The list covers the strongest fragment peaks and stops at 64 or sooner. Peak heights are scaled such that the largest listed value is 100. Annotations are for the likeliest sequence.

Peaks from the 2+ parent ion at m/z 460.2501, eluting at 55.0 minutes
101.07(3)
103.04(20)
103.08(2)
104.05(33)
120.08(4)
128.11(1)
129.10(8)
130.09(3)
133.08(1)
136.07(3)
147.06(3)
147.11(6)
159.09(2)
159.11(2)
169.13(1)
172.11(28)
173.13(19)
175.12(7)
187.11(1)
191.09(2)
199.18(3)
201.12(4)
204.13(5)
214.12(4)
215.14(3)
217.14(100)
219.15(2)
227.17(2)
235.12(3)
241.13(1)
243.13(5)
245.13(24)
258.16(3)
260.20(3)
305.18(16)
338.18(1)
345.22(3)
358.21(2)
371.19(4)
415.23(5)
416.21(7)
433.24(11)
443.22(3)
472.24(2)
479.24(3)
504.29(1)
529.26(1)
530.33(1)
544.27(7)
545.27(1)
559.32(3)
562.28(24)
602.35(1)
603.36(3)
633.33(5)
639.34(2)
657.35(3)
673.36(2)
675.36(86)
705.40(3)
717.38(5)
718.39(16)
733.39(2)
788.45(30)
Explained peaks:
  101.07 imm. Q
  104.05 imm. M
  129.10 y1-H2O+
  130.09 y1-NH3+
  147.11 y1+
  187.11 y2-NH3+
  199.18 internal LL-CO
  204.13 y2+
  215.14 internal LE-CO
  217.14 a2+
  227.17 internal LL
  243.13 internal LE
  245.13 b2+
  305.18 y3+
  338.18 y6++
  358.21 b3+
  371.19 internal LEQ
  415.23 y4-H2O+
  416.21 y4-NH3+
  433.24 y4+
  472.24 internal LEQT
  544.27 y5-H2O+
  562.28 y5+
  657.35 y6-H2O+
  675.36 y6+
  788.45 y7+
Peptide matches:
#1 MLLEQTGK (secure)
Elemental formula: C39H70N10O13S
Matched intensity: 70%
Bonds covered: 7 of 7
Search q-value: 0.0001
From protein: PTS system, trehalose-specific IIBC component (VC_0910, Q9KTJ2)
Position in protein: 81-88
Protein's organism: Vibrio cholerae
Measured neutral mass: 918.486 Da

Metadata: The sample was prepared from Vibrio cholerae O1 biovar El Tor str. N16961. Sample conditions: material: cell lysate immunoprecipitate; genotype: wild type with empty vector control; treatment: anti-FLAG pull-down; medium: LB; time: mid-log phase. Digestion: trypsin. Measured on Q Exactive Plus (HCD).